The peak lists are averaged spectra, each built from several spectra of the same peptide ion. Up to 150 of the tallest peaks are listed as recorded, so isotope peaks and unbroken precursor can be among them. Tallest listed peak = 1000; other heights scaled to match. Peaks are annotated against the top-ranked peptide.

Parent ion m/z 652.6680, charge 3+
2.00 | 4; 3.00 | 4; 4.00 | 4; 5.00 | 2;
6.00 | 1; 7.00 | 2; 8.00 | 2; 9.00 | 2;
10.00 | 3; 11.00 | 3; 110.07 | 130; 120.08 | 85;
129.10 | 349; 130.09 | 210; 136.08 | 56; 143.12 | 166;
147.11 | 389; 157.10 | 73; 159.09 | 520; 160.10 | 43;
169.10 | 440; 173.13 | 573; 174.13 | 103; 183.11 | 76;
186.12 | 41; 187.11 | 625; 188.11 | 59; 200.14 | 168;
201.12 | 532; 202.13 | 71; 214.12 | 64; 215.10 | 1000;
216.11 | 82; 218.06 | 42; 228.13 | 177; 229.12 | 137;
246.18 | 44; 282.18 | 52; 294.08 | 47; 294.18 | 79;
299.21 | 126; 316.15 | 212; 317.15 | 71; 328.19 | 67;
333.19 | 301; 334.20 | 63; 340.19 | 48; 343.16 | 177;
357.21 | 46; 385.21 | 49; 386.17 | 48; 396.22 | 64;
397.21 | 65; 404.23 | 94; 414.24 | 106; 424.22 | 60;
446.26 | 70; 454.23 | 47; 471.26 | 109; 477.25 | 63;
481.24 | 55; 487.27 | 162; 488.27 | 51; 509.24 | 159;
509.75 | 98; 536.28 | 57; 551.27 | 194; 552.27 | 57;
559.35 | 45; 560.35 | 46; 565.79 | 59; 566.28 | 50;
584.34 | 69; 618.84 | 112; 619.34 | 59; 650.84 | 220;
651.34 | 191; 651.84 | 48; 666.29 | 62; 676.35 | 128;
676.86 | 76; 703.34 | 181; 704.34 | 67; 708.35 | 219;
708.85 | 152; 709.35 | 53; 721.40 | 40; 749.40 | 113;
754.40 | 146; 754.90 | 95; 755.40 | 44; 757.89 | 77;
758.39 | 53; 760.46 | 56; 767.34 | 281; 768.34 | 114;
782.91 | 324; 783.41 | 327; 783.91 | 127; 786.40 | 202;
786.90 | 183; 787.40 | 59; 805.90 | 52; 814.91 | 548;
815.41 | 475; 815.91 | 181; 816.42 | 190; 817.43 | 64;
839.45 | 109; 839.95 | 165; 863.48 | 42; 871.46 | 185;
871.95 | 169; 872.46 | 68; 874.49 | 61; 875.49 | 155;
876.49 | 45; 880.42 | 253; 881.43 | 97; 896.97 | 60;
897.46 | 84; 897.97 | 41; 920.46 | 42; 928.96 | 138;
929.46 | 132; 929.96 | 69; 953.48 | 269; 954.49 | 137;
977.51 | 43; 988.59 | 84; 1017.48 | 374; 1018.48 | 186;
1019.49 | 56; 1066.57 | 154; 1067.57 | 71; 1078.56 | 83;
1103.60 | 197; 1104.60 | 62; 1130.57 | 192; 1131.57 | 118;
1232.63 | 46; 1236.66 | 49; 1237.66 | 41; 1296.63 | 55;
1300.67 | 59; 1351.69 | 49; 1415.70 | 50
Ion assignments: y1 = 147.11; y2 = 333.19; y3 = 404.23; y4 = 551.27; y5 = 666.29; y6 = 767.34; y7 = 880.42; y8 = 1017.48; y8²⁺ = 509.24; y9 = 1130.57; y9²⁺ = 565.79; y11 = 1300.67; y11²⁺ = 650.84; y12 = 1415.70; y12²⁺ = 708.35; y13²⁺ = 757.89; y14²⁺ = 786.40; y15²⁺ = 814.91; y16²⁺ = 871.46; y17²⁺ = 928.96; b2 = 215.10; b3 = 328.19; b4 = 385.21; y1-H2O = 129.10; y1-NH3 = 130.09; y4-CH4SO = 487.27; y6-CH4SO = 703.34; y7-CH4SO = 816.42; y8-CH4SO = 953.48; y8-CH4SO²⁺ = 477.25; y9-CH4SO = 1066.57; y11-CH4SO = 1236.66; y11-CH4SO²⁺ = 618.84; y12-CH4SO = 1351.69; y12-CH4SO²⁺ = 676.35; y14-CH4SO²⁺ = 754.40; y15-CH4SO²⁺ = 782.91; y15-H2O²⁺ = 805.90; y16-CH4SO²⁺ = 839.45; y17-CH4SO²⁺ = 896.97; b5-H2O = 424.22; a2 = 187.11; a4 = 357.21; int. GV = 157.10; int. DL-CO = 201.12; int. GGV = 214.12; int. LGG = 228.13; int. DL = 229.12; int. DLGG = 343.16; imm. H = 110.07; imm. W = 159.09; imm. W 13C = 160.10; a2 13C = 188.11; int. DL-CO 13C = 202.13; b2 13C = 216.11; y2 13C = 334.20; y4-CH4SO 13C = 488.27; y8²⁺ 13C = 509.75; y4 13C = 552.27; y9²⁺ 13C = 566.28; y11-CH4SO²⁺ 13C = 619.34; y11²⁺ 13C = 651.34; y11²⁺ 13C2 = 651.84; y12-CH4SO²⁺ 13C = 676.86; y6-CH4SO 13C = 704.34; y12²⁺ 13C = 708.85; y12²⁺ 13C2 = 709.35; y14-CH4SO²⁺ 13C = 754.90; y14-CH4SO²⁺ 13C2 = 755.40; y13²⁺ 13C = 758.39; y6 13C = 768.34; y15-CH4SO²⁺ 13C = 783.41; y15-CH4SO²⁺ 13C2 = 783.91; y14²⁺ 13C = 786.90; y14²⁺ 13C2 = 787.40; y15²⁺ 13C = 815.41; y15²⁺ 13C2 = 815.91; y7-CH4SO 13C = 817.43; y16-CH4SO²⁺ 13C = 839.95; y16²⁺ 13C = 871.95; y16²⁺ 13C2 = 872.46; y7 13C = 881.43; y17-CH4SO²⁺ 13C = 897.46; y17-CH4SO²⁺ 13C2 = 897.97; y17²⁺ 13C = 929.46; y17²⁺ 13C2 = 929.96; y8-CH4SO 13C = 954.49; y8 13C = 1018.48; y8 13C2 = 1019.49; y9-CH4SO 13C = 1067.57; y9 13C = 1131.57; y11-CH4SO 13C = 1237.66
Likeliest peptide: VDLGGVDGLLHITDM(+15.99)AWK (confidence 0.99)
Calculated monoisotopic mass: 1954.9822 Da | Explained intensity: 77% | Bonds covered: 16 of 17 | Protein match: Small ribosomal subunit protein bS1 (rpsA, P0AG67) | Stretches of unproven order: G8-L9

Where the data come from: organism=Escherichia coli. Fragmented using HCD.